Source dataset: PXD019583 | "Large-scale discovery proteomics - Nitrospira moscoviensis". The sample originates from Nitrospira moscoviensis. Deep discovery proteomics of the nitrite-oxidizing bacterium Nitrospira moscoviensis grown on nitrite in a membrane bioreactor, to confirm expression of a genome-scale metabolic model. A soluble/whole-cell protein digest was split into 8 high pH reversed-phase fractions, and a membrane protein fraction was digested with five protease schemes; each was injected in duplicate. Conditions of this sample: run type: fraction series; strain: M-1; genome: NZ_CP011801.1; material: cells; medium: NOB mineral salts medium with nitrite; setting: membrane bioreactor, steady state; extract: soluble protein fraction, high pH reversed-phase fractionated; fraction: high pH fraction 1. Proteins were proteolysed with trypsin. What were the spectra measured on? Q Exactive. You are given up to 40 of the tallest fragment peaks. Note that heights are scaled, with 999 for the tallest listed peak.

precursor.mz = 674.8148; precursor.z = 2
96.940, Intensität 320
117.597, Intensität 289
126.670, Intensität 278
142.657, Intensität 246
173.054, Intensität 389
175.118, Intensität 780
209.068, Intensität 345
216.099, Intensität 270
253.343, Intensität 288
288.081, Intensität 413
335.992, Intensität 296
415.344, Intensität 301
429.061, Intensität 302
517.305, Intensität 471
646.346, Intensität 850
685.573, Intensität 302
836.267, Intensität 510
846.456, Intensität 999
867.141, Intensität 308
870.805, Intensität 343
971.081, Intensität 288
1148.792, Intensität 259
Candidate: DGDSQTVETLQR
Estimated confidence: 0.99
Elemental formula: C53H89N17O24 | Precursor mass error: -8.6 ppm | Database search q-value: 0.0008 | Protein: Outer membrane lipoprotein BamD-like domain-containing protein (NITMOv2_2231, A0A0K2GDF4) | Residues: 162-173 | Residues the ladder does not order: D1-G2, S4-Q5, T6-V7, T9-Q11
Labelled peaks: 173.054: b2, 175.118: y1, 288.081: b3, 517.305: y4, 646.346: y5, 846.456: y7